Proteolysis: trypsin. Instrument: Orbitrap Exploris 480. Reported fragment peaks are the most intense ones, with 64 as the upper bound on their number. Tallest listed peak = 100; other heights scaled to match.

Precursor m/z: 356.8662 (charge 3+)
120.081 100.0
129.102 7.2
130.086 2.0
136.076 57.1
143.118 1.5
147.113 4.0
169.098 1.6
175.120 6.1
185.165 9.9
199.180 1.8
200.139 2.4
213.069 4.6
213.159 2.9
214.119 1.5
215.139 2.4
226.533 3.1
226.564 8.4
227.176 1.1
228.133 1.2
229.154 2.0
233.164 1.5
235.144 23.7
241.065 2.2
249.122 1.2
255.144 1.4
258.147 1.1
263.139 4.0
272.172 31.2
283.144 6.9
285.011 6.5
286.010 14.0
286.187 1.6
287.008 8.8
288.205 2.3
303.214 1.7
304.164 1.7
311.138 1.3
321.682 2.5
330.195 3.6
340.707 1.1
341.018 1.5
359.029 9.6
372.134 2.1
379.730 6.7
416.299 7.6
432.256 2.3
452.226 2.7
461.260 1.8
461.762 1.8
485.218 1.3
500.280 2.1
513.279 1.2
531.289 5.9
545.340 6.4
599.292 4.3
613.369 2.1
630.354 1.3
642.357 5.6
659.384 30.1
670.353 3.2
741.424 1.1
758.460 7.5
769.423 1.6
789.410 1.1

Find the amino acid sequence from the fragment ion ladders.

The precursor appears at m/z 356.8662 with charge 3+; its neutral mass is 1067.577 Da.

Start at 19.018 (water plus a proton) and follow the y series from the C-terminus:
y1 147.113: +128.095 = K
y2 303.214: +156.101 = R
y3 416.299: +113.085 = L/I
y4 545.340: +129.041 = E
y5 659.384: +114.044 = N
From the final y ion to the full peptide (MH+): 409.20 = residues not identified by this step

These singly charged ions give only part of the sequence: <409.20>NELRK. Any L could be I.

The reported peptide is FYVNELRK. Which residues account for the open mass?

Gap 409.20 -> FYV (409.200)
Whole peptide: calculated 1067.576 Da, measured 1067.577.

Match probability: 99%
Annotated peaks:
120.081: F immonium
129.102: y1-H2O
130.086: y1-NH3
136.076: Y immonium
147.113: y1
200.139: y3-NH3(2+)
214.119: int VN
235.144: int YV-CO
263.139: int YV
283.144: a2
286.187: y2-NH3
303.214: y2
311.138: b2
321.682: y5-NH3(2+)
330.195: y5(2+)
379.730: y6(2+)
416.299: y3
461.260: y7(2+)
461.762: y7(2+) M+1
513.279: int NELR
545.340: y4
642.357: y5-NH3
659.384: y5
741.424: y6-NH3